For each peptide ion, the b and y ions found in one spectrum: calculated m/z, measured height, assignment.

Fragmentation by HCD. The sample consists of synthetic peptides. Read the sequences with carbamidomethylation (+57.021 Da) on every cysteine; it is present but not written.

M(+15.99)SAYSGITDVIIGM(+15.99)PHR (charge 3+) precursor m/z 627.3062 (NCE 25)
{175.119, 9} [y1+]; {205.119, 2} [y3++]; {235.075, 43} [b2+];
{278.637, 2} [y4++]; {306.112, 28} [b3+]; {307.147, 4} [y5++];
{312.178, 2} [y2+]; {363.689, 19} [y6++]; {409.231, 30} [y3+];
{420.231, 18} [y7++]; {469.175, 9} [b4+]; {469.766, 5} [y8++];
{527.279, 3} [y9++]; {556.207, 3} [b5+]; {556.266, 12} [y4+];
{577.803, 9} [y10++]; {613.229, 7} [b6+]; {613.287, 100} [y5+];
{662.856, 19} [y12++]; {706.372, 40} [y13++]; {726.313, 8} [b7+];
{726.372, 79} [y6+]; {787.903, 45} [y14++]; {823.422, 28} [y15++];
{827.360, 3} [b8+]; {839.456, 46} [y7+]; {866.938, 11} [y16++];
{938.524, 6} [y8+]; {942.387, 32} [b9+]; {1041.456, 22} [b10+];
{1053.551, 8} [y9+]; {1154.599, 10} [y10+]

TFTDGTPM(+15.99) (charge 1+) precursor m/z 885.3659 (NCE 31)
{166.053, 7} [y1+]; {249.123, 4} [b2+]; {263.106, 100} [y2+];
{350.171, 1} [b3+]; {364.154, 4} [y3+]; {522.219, 1} [b5+];
{623.267, 2} [b6+]

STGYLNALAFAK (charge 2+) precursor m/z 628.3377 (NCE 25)
{147.113, 15} [y1+]; {189.087, 54} [b2+]; {218.150, 18} [y2+];
{246.108, 19} [b3+]; {365.218, 23} [y3+]; {409.172, 30} [b4+];
{424.255, 5} [y8++]; {436.255, 29} [y4+]; {505.787, 5} [y9++];
{522.256, 12} [b5+]; {534.298, 7} [y10++]; {549.340, 25} [y5+];
{584.822, 13} [y11++]; {620.377, 29} [y6+]; {636.299, 2} [b6+];
{707.336, 3} [b7+]; {734.420, 95} [y7+]; {820.420, 2} [b8+];
{847.504, 100} [y8+]; {891.457, 3} [b9+]; {1010.567, 22} [y9+];
{1038.526, 1} [b10+]; {1067.588, 97} [y10+]; {1109.563, 1} [b11+]

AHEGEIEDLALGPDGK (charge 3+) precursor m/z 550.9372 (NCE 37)
{147.113, 6} [y1+]; {204.134, 28} [y2+]; {209.103, 24} [b2+];
{293.663, 2} [y6++]; {319.161, 8} [y3+]; {338.146, 20} [b3+];
{395.167, 5} [b4+]; {416.214, 43} [y4+]; {441.185, 4} [b8++];
{473.235, 100} [y5+]; {524.210, 56} [b5+]; {586.320, 51} [y6+];
{637.294, 37} [b6+]; {657.357, 43} [y7+]; {766.337, 12} [b7+];
{770.441, 6} [y8+]; {881.364, 80} [b8+]; {885.468, 7} [y9+];
{994.448, 15} [b9+]; {1065.485, 13} [b10+]

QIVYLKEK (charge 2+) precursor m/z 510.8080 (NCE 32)
{147.113, 27} [y1+]; {242.150, 23} [b2+]; {276.155, 30} [y2+];
{340.703, 18} [y5++]; {341.218, 8} [b3+]; {390.237, 25} [y6++];
{404.250, 50} [y3+]; {437.755, 3} [b7++]; {446.779, 1} [y7++];
{517.334, 62} [y4+]; {680.398, 97} [y5+]; {779.466, 100} [y6+];
{874.503, 5} [b7+]; {892.550, 6} [y7+]

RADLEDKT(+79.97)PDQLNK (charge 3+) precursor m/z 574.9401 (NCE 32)
{147.113, 36} [y1+]; {261.156, 19} [y2+]; {343.172, 20} [b3+];
{357.693, 28} [y6++]; {374.240, 6} [y3+]; {502.298, 14} [y4+];
{505.221, 9} [b8++]; {512.247, 4} [y8++]; {585.299, 32} [b5+];
{611.261, 10} [b10++]; {617.325, 16} [y5+]; {675.290, 6} [b11++];
{700.326, 68} [b6+]; {714.378, 85} [y6+]; {731.832, 4} [b12++];
{828.421, 100} [b7+]